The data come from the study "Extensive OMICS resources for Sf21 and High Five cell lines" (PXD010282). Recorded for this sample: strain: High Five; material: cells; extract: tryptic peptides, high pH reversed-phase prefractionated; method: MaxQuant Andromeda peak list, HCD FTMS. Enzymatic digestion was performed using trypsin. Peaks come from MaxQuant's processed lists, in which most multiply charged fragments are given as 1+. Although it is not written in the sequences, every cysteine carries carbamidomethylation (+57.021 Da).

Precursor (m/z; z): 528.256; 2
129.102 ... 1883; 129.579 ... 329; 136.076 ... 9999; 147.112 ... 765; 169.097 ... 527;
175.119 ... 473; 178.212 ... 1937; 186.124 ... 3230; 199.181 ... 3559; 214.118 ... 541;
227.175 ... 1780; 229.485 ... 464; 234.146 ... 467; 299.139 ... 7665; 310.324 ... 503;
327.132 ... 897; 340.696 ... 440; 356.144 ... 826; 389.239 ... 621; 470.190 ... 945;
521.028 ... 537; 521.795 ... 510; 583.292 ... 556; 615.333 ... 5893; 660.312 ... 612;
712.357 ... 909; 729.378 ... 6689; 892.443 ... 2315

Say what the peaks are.
147.112: y1 +K
389.239: y3 +EL
615.333: y5 +PE
729.378: y6 +N
892.443: y7 +Y
327.132: b2 +YY
129.102: y1-H2O
712.357: y6-NH3
299.139: a2
356.144: int. PEE
470.190: int. NPEE
136.076: imm. Y

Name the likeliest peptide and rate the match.
YYNPEELK (prob. 0.99)

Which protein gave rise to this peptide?
RNA/RNP complex-1-interacting phosphatase (LOC113498349, A0A7E5W0T2, Trichoplusia ni), residues 69 to 76.

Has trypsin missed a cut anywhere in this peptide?
Count: 0.

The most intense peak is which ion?
At m/z 136.076 the ion is imm. Y, which denotes the immonium ion of tyrosine.

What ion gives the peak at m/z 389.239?
The ion at m/z 389.239 is y3, corresponding to the last 3 residues (ELK), charge 1+.